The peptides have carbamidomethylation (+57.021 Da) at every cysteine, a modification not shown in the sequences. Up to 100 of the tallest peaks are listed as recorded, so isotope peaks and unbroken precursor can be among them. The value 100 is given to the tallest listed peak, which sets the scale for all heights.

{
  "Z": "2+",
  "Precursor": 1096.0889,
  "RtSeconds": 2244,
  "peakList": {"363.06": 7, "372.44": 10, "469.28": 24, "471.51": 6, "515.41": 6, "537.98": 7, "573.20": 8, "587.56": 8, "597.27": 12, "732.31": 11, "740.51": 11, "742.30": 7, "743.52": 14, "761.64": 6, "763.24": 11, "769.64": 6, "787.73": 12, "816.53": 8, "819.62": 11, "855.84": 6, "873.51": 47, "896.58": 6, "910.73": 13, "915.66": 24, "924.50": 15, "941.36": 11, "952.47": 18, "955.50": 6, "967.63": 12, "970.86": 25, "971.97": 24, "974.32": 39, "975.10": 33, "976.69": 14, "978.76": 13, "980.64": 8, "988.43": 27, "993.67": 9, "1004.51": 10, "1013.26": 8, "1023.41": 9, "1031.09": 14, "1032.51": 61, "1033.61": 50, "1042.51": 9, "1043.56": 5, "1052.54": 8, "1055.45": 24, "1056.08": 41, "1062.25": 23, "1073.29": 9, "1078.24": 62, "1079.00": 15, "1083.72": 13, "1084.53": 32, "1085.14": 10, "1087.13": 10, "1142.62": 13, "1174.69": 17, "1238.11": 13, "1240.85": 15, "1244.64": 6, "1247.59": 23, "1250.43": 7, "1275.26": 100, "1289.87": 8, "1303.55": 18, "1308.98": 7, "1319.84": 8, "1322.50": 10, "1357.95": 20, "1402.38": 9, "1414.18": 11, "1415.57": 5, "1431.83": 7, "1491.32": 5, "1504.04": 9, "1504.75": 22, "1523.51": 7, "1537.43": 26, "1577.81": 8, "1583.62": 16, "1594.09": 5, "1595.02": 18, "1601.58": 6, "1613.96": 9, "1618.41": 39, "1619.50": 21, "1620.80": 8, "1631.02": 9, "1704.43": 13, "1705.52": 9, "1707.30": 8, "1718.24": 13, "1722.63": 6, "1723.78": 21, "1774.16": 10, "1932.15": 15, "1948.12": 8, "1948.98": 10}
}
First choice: SKELDNFCNPIIYKPKPK - near certain, 99%
Modified residues: only the fixed ones
Chemical formula: C100H159N25O28S
Calculated monoisotopic mass: 2190.1507 Da
Explained intensity: 19%
Bond coverage: 12 of 17
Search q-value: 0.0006
Taxon: Homo sapiens
Order taken from the database: E3-D5, C8-N9, P10-I11, P17-K18
What each peak is: y3 at 372.44 | y4 at 469.28 | b5 at 573.20 | y5 at 597.27 | y6-18 at 742.30 | b7-18 at 816.53 | y7 at 873.51 | b16^2 at 974.32 | y16^2 at 988.43 | y17^2 at 1052.54 | y9 at 1083.72 | p-18^2 at 1087.13 | y11 at 1357.95 | b12 at 1431.83 | y12 at 1504.75 | b13-17 at 1577.81 | b14 at 1722.63 | b16 at 1948.12 | b16 isotope at 1948.98

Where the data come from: Sample species: Homo sapiens. Sample details: material: cultured cells; health: colorectal cancer; mixed cell lines: SW480 (non-metastatic) and SW620 (metastatic). The proteins had been digested by trypsin. The instrument used was LTQ Orbitrap Velos. Low-resolution MS/MS; allow 0.5 m/z on fragment masses.